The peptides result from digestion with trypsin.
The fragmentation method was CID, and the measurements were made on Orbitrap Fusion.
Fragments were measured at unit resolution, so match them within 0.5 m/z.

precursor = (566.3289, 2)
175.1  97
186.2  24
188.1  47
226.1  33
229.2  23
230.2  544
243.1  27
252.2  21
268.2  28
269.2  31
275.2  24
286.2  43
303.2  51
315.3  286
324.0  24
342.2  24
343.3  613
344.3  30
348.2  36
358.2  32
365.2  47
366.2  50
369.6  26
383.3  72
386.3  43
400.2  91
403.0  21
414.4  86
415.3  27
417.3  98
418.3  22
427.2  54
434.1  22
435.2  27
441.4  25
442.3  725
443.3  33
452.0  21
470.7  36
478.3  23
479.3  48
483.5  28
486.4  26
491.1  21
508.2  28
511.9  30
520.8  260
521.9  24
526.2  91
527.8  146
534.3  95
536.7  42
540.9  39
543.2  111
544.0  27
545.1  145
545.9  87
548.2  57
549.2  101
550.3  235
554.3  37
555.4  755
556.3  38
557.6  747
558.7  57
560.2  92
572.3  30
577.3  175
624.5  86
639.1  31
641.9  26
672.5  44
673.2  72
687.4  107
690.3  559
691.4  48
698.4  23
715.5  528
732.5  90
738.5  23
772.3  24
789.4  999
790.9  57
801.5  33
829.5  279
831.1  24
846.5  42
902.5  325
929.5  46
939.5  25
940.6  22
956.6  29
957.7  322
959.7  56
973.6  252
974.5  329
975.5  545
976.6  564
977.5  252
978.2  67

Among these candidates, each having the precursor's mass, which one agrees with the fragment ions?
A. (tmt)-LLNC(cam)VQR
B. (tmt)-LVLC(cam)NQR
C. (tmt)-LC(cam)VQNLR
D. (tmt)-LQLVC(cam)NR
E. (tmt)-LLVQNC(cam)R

The answer is B.

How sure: 99%
Assignments: y1 = 175.1 | y2 = 303.2 | a1 = 315.3 | b1 = 343.3 | y3-NH3 = 400.2 | a2 = 414.4 | y3 = 417.3 | y3 isotope = 418.3 | b2 = 442.3 | b2 isotope = 443.3 | b3 = 555.4 | b3 isotope = 556.3 | prec-H2O++ = 557.6 | y4-NH3 = 560.2 | y4 = 577.3 | a4 = 687.4 | y5 = 690.3 | y5 isotope = 691.4 | b4 = 715.5 | y6-NH3 = 772.3 | y6 = 789.4 | a5 = 801.5 | b5 = 829.5 | b6-H2O = 939.5